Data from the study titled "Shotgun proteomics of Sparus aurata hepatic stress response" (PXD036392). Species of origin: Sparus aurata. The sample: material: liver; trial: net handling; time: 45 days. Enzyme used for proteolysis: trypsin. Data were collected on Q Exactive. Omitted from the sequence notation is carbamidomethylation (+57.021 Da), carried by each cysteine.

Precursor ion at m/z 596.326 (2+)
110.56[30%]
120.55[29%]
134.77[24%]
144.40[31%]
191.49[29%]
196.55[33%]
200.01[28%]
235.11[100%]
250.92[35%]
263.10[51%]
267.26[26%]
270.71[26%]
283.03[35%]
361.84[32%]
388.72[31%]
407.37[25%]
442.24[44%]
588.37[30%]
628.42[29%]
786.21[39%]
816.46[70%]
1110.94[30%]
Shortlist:
#1 DFLPMVALASK (confidence 90%)
Calculated mass: 1190.6369 Da | Share of listed intensity explained: 31% | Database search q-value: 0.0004 | Source protein: Dihydropyrimidine dehydrogenase [NADP(+)] (DPYD, A0A671UTQ1) | Position in protein: 305-315 | Precursor neutral mass: 1190.637 Da
Peaks accounted for: 588.37 (y6) | 816.46 (y8) | 263.10 (b2) | 235.11 (a2)